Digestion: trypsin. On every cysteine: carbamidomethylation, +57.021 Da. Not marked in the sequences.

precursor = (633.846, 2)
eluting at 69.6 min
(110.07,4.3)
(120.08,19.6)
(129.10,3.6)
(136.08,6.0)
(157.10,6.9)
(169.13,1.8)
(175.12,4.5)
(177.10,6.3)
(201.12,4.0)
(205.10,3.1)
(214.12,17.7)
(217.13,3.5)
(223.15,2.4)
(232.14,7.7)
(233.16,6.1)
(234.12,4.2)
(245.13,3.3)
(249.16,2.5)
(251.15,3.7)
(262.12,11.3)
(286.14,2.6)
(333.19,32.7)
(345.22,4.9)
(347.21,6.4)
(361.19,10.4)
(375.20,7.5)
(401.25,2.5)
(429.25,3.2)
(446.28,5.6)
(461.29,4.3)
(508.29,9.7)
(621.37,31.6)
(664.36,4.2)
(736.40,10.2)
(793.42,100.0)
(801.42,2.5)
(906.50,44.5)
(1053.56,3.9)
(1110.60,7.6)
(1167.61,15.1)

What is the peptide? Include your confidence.
VGGFIGDLYIGR
Confidence: 0.99

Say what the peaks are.
120.08 = imm F, 129.10 = a2, 136.08 = imm Y, 157.10 = b2, 175.12 = y1, 177.10 = int GF-CO, 205.10 = int GF, 214.12 = b3, 232.14 = y2, 262.12 = int GGF, 286.14 = int IGD, 333.19 = a4, 345.22 = y3, 361.19 = b4, 375.20 = int GGFI, 508.29 = y4, 621.37 = y5, 736.40 = y6, 793.42 = y7, 906.50 = y8, 1110.60 = y10, 1167.61 = y11

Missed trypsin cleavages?
Zero.

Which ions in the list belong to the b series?
b2, b3 and b4.

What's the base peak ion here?
That's y7 at m/z 793.42, in other words the last 7 residues (GDLYIGR), charge 1+.

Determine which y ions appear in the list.
y1, y2, y3, y4, y5, y6, y7, y8, y10 and y11.